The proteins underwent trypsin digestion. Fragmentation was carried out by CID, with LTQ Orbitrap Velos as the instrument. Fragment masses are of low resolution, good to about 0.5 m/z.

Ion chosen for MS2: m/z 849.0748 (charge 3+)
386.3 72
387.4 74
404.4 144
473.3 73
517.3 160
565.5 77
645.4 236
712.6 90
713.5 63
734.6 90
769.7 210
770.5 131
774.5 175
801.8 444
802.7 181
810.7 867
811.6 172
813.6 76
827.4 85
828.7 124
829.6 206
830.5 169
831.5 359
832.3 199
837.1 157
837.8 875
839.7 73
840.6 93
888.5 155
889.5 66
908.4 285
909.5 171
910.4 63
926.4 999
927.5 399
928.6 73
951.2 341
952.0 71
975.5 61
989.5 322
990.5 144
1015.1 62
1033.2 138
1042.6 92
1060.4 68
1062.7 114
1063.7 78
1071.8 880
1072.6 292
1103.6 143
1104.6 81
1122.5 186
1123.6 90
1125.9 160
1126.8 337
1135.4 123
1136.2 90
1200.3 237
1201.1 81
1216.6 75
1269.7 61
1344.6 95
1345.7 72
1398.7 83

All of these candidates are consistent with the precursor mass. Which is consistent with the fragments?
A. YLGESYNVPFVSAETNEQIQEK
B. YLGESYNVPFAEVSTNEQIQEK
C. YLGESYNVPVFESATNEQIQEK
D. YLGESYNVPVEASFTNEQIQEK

C = YLGESYNVPVFESATNEQIQEK. b and y ions matched: 13 for A, 12 for B, 17 for C and 15 for D.

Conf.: near certain
What each peak is:
y(3): 404.4
y(4): 517.3
y(5): 645.4
y(6): 774.5
y(7): 888.5
y(8): 989.5
y(9): 1060.4
y(12) 2+: 712.6
y(14) 2+: 810.7
b(7): 827.4
b(8): 926.4
b(10): 1122.5
b(11): 1269.7
b(12): 1398.7
b(15) 2+: 829.6
b(17) 2+: 951.2
b(18) 2+: 1015.1
b(19) 2+: 1071.8
b(21) 2+: 1200.3
y(3)-H2O: 386.3
y(18)-H2O 2+: 1033.2
b(19)-H2O 2+: 1062.7
b(20)-H2O 2+: 1126.8
y(20) 2+ or b(20) 2+: 1135.4
y(7) isotope: 889.5
b(8) isotope: 927.5
y(8) isotope: 990.5
b(10) isotope: 1123.6